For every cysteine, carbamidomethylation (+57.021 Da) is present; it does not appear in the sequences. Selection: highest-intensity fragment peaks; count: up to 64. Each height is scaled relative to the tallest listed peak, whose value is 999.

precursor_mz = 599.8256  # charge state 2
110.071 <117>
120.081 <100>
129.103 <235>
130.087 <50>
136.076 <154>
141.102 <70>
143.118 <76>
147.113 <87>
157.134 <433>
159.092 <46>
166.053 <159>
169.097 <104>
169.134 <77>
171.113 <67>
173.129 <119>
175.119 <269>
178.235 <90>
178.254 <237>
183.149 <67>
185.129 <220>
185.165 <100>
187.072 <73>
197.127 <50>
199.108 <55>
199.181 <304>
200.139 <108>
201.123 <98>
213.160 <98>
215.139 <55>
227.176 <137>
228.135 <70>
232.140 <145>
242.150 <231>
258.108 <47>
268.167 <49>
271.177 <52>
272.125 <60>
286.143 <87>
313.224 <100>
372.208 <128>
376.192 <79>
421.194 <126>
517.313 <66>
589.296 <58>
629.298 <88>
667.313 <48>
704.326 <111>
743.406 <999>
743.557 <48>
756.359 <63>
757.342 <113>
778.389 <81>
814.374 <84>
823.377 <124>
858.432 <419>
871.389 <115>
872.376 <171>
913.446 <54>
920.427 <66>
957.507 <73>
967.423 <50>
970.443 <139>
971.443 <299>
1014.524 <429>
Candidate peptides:
  ALGVDPEQLTR (99%)
Molecular formula: C51H87N15O18 | Intensity explained: 38% | Bonds covered: 6 of 10 | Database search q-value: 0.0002 | Residues whose order the peaks leave open: A1-L2, P6-E7, Q8-T10
Peak identities: 175.119 [y1], 517.313 [y4], 743.406 [y6], 372.208 [y6(2+)], 858.432 [y7], 957.507 [y8], 1014.524 [y9], 185.129 [b2], 242.150 [b3], 157.134 [a2], 272.125 [int(GVD)]

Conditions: The sample derives from Moorella thermoacetica ATCC 39073. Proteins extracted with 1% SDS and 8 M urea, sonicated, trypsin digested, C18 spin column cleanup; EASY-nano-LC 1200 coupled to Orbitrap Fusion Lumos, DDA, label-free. Conditions of this sample: strain: ATCC 39073. The sample was digested using trypsin. Run on Orbitrap Fusion Lumos, fragmented with HCD.